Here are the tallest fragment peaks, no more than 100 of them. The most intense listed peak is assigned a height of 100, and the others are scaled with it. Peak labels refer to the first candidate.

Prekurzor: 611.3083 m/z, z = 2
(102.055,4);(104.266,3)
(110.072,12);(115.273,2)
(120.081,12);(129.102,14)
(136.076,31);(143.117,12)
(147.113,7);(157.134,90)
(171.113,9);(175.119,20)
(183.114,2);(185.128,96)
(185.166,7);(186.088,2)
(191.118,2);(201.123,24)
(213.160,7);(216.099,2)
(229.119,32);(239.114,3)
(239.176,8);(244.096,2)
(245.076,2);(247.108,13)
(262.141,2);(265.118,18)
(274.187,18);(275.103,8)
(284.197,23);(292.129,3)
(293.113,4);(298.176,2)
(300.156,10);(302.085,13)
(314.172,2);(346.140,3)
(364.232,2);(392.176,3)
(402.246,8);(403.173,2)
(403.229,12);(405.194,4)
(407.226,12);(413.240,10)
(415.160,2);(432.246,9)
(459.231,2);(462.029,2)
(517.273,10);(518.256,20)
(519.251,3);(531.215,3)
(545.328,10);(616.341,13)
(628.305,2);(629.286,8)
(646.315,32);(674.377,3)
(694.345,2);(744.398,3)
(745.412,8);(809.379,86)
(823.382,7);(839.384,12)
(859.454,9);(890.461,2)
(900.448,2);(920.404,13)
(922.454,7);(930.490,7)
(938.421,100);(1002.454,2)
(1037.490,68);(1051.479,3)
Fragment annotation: y_1 175.119; y_2 274.187; y_3 403.229; y_4 518.256; y_5 646.315; y_6 809.379; y_6^2 405.194; y_7 938.421; y_8 1037.490; y_8^2 519.251; b_2 185.128; b_3 284.197; b_4 413.240; y_5-H2O 628.305; y_5-NH3 629.286; y_7-H2O 920.404; a_2 157.134; internal-LV-CO 185.166; internal-VE-CO 201.123; internal-LV 213.160; internal-VE 229.119; internal-DE 245.076; internal-EY-CO 265.118; internal-EY-H2O 275.103; internal-YQ 292.129; internal-EY 293.113; immonium E 102.055; immonium Y 136.076
Putative peptide: ALVEYQDEVR 0.99
Modified residues: none
Elemental formula: C53H84N14O19
Monoisotopic mass: 1220.6037 Da
Error: -1.4 ppm
Backbone bonds with an ion: 8 of 9
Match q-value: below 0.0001
Observed mass: 1220.602 Da
Looks chimeric with: GLEVEDTAPYK [z=2] - y_1 147.113; b_2 171.113; b_3 300.156; y_3 407.226; y_6 694.345; y_7 823.382; y_8 922.454

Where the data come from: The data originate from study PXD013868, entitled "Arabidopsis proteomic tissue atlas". The specimen is from Arabidopsis thaliana. Conditions of this sample: strain: Columbia-0; genotype: wild type. Digestion: trypsin. Note that the data were acquired on Q Exactive HF with HCD fragmentation.